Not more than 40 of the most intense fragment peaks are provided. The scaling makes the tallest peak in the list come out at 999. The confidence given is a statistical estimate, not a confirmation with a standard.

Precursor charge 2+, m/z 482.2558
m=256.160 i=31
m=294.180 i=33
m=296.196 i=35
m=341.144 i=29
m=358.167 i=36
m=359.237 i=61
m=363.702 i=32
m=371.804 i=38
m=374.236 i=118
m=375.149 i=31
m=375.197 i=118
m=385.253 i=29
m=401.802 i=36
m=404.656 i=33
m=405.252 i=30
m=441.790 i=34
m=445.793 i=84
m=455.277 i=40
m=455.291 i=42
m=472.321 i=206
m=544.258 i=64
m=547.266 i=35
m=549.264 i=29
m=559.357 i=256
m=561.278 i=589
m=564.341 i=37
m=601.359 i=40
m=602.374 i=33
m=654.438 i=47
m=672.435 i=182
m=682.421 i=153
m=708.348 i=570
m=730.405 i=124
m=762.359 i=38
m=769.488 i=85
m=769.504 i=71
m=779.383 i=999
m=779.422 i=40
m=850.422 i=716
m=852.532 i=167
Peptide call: LAAFWAER - 99%
Mass error: -0.4 ppm; Matched intensity: 56%; Cleavages seen: 5 of 7; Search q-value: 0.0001; Species: Caulobacter vibrioides; Observed mass: 962.497 Da
Peak annotations:
375.197 y3
561.278 y4
708.348 y5
762.359 y6-NH3
779.383 y6
850.422 y7

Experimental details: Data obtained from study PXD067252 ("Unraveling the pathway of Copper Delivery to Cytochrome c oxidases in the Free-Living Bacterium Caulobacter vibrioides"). Biological source: Caulobacter vibrioides NA1000. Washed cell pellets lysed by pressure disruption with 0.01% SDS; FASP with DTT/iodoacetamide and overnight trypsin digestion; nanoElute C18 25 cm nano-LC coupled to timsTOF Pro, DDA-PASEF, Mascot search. Conditions of this sample: strain: NA1000; material: whole cells. For digestion, trypsin was used. The instrument was timsTOF Pro.